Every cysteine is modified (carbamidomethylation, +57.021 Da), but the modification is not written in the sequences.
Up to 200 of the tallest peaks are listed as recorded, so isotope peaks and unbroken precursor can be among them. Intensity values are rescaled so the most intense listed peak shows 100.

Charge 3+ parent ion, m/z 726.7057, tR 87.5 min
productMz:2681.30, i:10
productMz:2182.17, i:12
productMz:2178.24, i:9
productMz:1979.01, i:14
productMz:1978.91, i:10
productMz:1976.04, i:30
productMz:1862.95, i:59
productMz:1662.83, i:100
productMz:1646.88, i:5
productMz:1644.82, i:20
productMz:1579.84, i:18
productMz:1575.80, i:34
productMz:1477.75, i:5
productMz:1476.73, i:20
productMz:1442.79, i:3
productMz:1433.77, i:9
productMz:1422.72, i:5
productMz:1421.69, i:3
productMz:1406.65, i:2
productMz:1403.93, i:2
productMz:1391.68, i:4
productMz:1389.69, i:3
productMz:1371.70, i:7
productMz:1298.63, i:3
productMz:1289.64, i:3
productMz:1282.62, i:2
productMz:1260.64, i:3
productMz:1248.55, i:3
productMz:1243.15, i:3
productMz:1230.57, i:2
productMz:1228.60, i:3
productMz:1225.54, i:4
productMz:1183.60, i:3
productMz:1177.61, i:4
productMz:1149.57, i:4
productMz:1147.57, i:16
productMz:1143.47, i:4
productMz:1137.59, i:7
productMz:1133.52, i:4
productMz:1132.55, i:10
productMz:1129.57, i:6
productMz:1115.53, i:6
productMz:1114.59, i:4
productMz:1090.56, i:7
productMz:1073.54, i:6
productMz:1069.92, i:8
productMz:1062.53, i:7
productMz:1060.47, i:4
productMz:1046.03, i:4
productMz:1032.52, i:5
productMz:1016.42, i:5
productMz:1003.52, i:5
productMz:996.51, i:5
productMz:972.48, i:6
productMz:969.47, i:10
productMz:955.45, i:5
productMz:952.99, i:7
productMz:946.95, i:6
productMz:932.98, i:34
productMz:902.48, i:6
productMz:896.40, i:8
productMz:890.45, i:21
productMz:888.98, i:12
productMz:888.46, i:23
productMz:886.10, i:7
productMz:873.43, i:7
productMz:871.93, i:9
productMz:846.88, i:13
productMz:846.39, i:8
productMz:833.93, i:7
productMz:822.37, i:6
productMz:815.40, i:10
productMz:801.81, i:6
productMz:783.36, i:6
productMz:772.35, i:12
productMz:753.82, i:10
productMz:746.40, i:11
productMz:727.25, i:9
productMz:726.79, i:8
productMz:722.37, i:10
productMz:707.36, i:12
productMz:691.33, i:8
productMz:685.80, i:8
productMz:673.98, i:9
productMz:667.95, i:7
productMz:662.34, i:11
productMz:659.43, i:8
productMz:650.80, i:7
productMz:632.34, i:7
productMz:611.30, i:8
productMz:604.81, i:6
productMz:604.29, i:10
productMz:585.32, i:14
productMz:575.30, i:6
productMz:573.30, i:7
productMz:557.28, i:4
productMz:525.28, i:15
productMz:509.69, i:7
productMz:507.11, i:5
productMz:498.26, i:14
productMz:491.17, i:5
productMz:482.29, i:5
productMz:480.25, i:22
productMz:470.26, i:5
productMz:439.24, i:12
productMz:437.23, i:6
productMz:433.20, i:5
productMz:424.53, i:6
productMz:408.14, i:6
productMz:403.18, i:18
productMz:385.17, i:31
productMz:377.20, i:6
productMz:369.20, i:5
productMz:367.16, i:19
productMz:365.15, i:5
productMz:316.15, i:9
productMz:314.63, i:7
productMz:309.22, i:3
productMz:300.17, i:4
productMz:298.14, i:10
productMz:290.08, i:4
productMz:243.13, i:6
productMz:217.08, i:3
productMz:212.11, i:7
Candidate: SDISISVSELGSLLDHSGPHK
Match probability: 99%
Other candidates: none close
Mods: none | Molecular formula: C93H152N26O34 | Calculated monoisotopic mass: 2177.0964 Da | Matched intensity: 41% | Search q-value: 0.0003 | From protein: Inducible lysine decarboxylase (cadA, P0A9H4) | Location: 178-198 | Organism: Escherichia coli | Neutral mass: 2177.095 Da | Order not shown by the fragments: L14-D15, S17-K21
Ion assignments: {"217.08": "int. SE", "243.13": "int. EL", "298.14": "b3-H2O", "316.15": "b3", "385.17": "b4-H2O", "403.18": "b4", "498.26": "b5-H2O", "525.28": "y5", "662.34": "y6", "873.43": "y8-NH3", "888.46": "y17^2", "890.45": "y8", "1003.52": "y9", "1046.03": "y20^2", "1073.54": "y10-NH3", "1090.56": "y10", "1129.57": "y11-H2O", "1147.57": "y11", "1260.64": "y12", "1371.70": "y13-H2O", "1389.69": "y13", "1476.73": "y14", "1575.80": "y15", "1644.82": "y16-H2O", "1662.83": "y16", "1862.95": "y18", "1976.04": "y19"}

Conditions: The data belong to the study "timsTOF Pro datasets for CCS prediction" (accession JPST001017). Organism of origin: Escherichia coli. Experimental condition: run type: fraction series; extract: tryptic digest, SCX StageTip fractionation; fraction: SCX fraction 1. Proteolytic enzyme: trypsin. The mass spectrometer was timsTOF Pro.